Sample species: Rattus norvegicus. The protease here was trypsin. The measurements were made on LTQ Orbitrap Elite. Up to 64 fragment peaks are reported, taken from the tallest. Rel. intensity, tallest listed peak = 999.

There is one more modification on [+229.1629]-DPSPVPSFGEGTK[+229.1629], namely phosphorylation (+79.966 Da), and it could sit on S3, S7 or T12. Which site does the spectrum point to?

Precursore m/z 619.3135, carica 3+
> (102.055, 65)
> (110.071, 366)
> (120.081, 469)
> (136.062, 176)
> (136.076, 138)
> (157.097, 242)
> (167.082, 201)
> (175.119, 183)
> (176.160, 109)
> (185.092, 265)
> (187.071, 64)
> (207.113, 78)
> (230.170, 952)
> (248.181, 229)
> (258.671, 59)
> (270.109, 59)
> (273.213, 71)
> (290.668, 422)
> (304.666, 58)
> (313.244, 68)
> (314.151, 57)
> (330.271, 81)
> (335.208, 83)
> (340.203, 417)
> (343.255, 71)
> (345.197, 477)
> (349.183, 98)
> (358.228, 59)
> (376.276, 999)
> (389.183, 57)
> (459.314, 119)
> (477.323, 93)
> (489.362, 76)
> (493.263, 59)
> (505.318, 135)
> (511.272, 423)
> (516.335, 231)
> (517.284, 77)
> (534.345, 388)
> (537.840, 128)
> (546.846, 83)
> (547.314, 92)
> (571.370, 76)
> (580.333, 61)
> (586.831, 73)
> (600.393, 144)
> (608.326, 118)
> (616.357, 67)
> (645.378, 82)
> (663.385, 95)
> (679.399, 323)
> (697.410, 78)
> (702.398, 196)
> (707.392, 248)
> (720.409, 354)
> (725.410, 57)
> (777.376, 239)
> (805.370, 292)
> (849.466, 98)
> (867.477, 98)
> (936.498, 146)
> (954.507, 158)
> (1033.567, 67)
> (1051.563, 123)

The modified site is S3, giving [+229.1629]-DPS[+79.9663]PVPSFGEGTK[+229.1629]. Take b5 at 805.370, y7 at 954.507 and y8 at 1051.563: this evidence fits S3 and not S7. ion(s): y3 at 534.345, y5 at 720.409 and b5 at 805.370 | fits: S3 | does not fit: T12.

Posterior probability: 0.99
Fragment annotation: imm E = 102.055, imm F = 120.081, int. PS-28 = 157.097, int. PS-18 = 167.082, int. PS = 185.092, int. GE = 187.071, intact tag = 230.170, y3-18(2+) = 258.671, b1 = 345.197, y1 = 376.276, int. PSFG = 389.183, y2-18 = 459.314, y2 = 477.323, b3-98 = 511.272, y3-18 = 516.335, y8-18(2+) = 517.284, y3 = 534.345, b4-98 = 608.326, y4-18 = 645.378, y4 = 663.385, y5-18 = 702.398, b5-98 = 707.392, y5 = 720.409, a5 = 777.376, b5 = 805.370, y6-18 = 849.466, y6 = 867.477, y7-18 = 936.498, y7 = 954.507, y8 = 1051.563